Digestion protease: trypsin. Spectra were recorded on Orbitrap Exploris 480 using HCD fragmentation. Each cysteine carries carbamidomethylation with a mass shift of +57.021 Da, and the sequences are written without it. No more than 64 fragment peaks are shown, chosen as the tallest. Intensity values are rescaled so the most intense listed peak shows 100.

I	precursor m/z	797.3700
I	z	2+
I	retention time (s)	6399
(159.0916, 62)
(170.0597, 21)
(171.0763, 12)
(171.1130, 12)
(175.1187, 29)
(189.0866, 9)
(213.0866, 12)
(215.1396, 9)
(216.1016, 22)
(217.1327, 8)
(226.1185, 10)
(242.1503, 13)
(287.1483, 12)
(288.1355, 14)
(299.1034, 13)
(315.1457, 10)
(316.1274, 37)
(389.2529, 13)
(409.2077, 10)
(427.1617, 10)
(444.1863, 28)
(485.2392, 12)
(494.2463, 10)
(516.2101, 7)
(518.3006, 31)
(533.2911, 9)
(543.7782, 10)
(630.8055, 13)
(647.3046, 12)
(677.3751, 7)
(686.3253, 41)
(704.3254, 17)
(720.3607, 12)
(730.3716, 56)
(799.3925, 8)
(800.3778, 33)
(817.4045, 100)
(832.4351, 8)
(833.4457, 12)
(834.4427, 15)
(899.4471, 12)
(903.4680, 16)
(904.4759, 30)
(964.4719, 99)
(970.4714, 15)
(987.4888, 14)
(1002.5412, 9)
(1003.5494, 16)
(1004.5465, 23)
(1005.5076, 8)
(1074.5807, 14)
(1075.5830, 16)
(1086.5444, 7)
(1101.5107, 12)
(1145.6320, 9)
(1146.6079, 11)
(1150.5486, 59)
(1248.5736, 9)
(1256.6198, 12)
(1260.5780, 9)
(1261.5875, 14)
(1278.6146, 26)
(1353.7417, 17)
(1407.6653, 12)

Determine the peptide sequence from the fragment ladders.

With m/z 797.3700 and charge 2+, the precursor has a neutral mass of 1592.725 Da.

For the y series, read from the C-terminus and start from water plus a proton (19.018):
y1 175.1187: +156.1009 = R
y3 389.2529: +214.1342 = a gap that could be L/I + T
y4 518.3006: +129.0477 = E
y6 730.3716: +212.0710 = a gap that could be D + P
y7 817.4045: +87.0329 = S
y8 964.4719: +147.0674 = F
y9 1150.5486: +186.0767 = W
y10 1278.6146: +128.0660 = Q
y11 1407.6653: +129.0507 = E
From the final y ion to the whole peptide (MH+): 186.07 = W

b ions read from the N-terminal end; the starting point is a proton (1.007):
b2 316.1274: +315.1201 = a gap that could be E + W
b3 444.1863: +128.0589 = Q

Together the steps give WEQWFS[212.0710]E[214.1342]R, with each open stretch written as its mass.

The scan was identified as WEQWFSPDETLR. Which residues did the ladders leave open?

212.0710: PD, 212.080 by calculation
214.1342: TL, 214.132 by calculation
The peptide's calculated mass is 1592.726 Da.

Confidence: very strong
Fragment assignments: 159.0916 imm(W) | 175.1187 y1 | 213.0866 internal PD | 215.1396 internal TL | 287.1483 internal QW-CO | 288.1355 a2 | 315.1457 internal QW | 316.1274 b2 | 389.2529 y3 | 409.2077 y7^2+ | 427.1617 b3-NH3 | 444.1863 b3 | 518.3006 y4 | 630.8055 y10-H2O^2+ | 704.3254 y11^2+ | 730.3716 y6 | 799.3925 y7-H2O | 800.3778 y7-NH3 | 817.4045 y7 | 964.4719 y8 | 1150.5486 y9 | 1260.5780 y10-H2O | 1261.5875 y10-NH3 | 1278.6146 y10 | 1407.6653 y11